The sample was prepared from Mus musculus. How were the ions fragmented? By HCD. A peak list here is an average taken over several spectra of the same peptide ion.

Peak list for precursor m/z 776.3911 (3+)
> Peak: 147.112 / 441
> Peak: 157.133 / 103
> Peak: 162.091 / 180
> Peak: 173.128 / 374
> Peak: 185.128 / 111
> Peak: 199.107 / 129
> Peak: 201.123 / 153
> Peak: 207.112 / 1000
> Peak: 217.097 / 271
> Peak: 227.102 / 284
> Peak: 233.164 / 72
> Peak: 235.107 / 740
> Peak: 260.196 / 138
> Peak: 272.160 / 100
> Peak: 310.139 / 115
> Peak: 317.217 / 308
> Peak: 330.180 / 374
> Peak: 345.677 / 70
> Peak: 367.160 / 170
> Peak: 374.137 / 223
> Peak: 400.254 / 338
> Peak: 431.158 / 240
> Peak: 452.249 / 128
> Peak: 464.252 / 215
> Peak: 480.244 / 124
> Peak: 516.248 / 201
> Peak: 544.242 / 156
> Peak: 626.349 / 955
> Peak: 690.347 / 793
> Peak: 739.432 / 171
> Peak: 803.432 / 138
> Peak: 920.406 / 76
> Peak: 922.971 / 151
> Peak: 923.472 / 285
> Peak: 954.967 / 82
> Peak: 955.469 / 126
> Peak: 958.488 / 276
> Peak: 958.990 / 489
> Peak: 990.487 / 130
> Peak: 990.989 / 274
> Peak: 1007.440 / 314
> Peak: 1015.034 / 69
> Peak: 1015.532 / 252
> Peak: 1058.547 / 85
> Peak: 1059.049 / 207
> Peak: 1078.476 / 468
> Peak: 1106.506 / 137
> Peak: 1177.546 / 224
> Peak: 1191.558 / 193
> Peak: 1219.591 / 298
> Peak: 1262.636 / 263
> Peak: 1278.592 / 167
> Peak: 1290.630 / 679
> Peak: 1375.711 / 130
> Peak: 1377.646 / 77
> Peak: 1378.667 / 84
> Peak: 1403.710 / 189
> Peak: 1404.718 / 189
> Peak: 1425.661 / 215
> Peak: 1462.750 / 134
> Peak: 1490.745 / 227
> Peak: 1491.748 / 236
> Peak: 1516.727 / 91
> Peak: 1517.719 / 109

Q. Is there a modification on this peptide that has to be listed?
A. Yes, report oxidation on M17.

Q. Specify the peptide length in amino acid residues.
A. 20 residues.

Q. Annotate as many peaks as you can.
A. {"y1": 147.112, "y2": 260.196, "y3": 317.217, "y4": 464.252, "y6": 690.347, "y6++": 345.677, "y7": 803.432, "y16++": 954.967, "y17++": 990.487, "b2": 235.107, "b12": 1425.661, "y4-CH4SO": 400.254, "y6-CH4SO": 626.349, "y7-CH4SO": 739.432, "y16-CH4SO++": 922.971, "y17-CH4SO++": 958.488, "b2-H2O": 217.097, "b3-H2O": 330.180, "a2": 207.112, "SIA internal": 272.160, "PEM[Oxidation] internal": 374.137, "PEM[Oxidation]G internal": 431.158, "PEM[Oxidation]GI internal": 544.242, "y16-CH4SO++ isotope": 923.472, "y16++ isotope": 955.469, "y17-CH4SO++ isotope": 958.990, "y17++ isotope": 990.989}

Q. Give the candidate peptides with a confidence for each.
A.
- FSIASNYRLEEDVLPEM[Oxidation]GIK (prob. 0.99)

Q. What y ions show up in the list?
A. y1, y2, y3, y4, y6, y7, y16 and y17.

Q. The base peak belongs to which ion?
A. m/z 207.112 is labelled a2, which refers to the first 2 residues (FS), charge 1+, minus CO.

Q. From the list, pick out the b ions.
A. b2 and b12.

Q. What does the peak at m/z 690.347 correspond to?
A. The peak at m/z 690.347 comes from y6, that is, the last 6 residues (PEMGIK), charge 1+.